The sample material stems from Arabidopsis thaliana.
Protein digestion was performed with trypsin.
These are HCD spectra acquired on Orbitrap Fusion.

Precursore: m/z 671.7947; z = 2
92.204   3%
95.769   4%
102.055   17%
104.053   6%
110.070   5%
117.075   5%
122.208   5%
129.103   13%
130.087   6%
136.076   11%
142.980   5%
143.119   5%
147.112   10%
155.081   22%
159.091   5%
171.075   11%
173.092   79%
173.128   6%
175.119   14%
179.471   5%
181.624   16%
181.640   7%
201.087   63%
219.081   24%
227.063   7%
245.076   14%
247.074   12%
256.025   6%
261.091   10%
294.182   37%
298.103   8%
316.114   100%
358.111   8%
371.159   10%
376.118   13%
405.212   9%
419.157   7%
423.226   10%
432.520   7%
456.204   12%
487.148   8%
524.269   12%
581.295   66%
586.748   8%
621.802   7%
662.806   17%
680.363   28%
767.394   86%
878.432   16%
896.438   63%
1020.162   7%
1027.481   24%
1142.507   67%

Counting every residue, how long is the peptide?
12 residues in total.

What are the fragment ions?
E immonium 102.06, M immonium 104.05, y1-18 129.10, y1-17 130.09, y1 147.11, a2 173.09, b2 201.09, internal DM-28 219.08, internal ED 245.08, internal DM 247.07, internal ME 261.09, y2 294.18, b3-18 298.10, b3 316.11, internal EDM 376.12, y3-18 405.21, y3 423.23, y4 524.27, y5 581.30, y6 680.36, y7 767.39, y8-18 878.43, y8 896.44, y9 1027.48, y10 1142.51

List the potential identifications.
AEDMESVGTEFK, 99%

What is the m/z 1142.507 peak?
m/z 1142.507: y10, the last 10 residues (DMESVGTEFK), charge 1+.

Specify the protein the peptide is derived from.
CYP706A5 (At4g12310, A0A178UVW4), residues 206 to 217; it is shared, with other genes numbering 3.

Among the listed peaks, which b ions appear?
b2 and b3.

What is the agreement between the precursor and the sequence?
Against the calculated m/z of 671.7952, the error is -0.7 ppm.